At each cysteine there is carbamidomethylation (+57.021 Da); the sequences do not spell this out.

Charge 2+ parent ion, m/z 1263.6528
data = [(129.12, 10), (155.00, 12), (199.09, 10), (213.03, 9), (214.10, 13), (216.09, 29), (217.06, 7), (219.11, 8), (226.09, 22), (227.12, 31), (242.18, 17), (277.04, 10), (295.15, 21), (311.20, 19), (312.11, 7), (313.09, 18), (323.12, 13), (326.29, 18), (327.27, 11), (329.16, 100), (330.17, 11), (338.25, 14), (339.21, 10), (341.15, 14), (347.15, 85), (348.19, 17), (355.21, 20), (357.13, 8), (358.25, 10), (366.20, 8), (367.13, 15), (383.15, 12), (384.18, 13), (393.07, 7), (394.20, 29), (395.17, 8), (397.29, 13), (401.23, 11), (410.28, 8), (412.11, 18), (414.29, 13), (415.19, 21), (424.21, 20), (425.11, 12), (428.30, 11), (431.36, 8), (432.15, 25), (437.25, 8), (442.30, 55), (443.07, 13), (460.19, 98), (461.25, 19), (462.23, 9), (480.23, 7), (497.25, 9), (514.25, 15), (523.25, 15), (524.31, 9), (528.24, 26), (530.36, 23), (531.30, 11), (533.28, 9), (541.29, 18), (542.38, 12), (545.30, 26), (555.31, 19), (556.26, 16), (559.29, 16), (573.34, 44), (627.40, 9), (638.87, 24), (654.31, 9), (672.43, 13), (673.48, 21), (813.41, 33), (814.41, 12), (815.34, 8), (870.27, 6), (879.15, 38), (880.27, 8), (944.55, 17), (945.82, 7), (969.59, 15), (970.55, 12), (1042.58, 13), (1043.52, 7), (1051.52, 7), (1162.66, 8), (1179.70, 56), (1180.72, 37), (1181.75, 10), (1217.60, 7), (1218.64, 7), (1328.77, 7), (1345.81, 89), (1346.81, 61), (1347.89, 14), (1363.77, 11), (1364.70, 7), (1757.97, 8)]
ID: MSQLLVPGASVPS(ph)PLRPWGPQTK (confidence 0.85); or MSQLLVPGAS(ph)VPSPLRPWGPQTK (confidence 0.10)
Bond coverage: 10 of 22 | Species: Rattus norvegicus | Precursor neutral mass: 2525.291 Da | Order not fixed by the main ion series: M1-S2, G8-S13, P14-L15, P17-W18, G19-K23
Annotation for the first candidate:
b3-H2O	329.16
b4	460.19
y12-H3PO4	1345.81
b3	347.15
y10	1179.70
b4-H2O	442.30
b5	573.34
y17-H3PO4^2	879.15
y7	813.41
a5	545.30
y5	530.36
b4 isotope	461.25
b5-H2O	555.31
y8	969.59
b6	672.43
y7 isotope	814.41
y3-H2O	358.25
y1-H2O	129.12
b6-H2O	654.31
b2	219.11
y16	1757.97
y11-H2O	1328.77

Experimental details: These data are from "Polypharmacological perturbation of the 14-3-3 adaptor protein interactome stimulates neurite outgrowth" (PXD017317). The sample comes from Rattus norvegicus. Recorded for this sample: material: cortical neuron lysate; time: 7 days in vitro; extract: GST-14-3-3 epsilon pull-down. Enzymatic digestion was performed using trypsin. Spectra were acquired on Orbitrap Fusion. Fragments were measured at unit resolution, so match them within 0.5 m/z.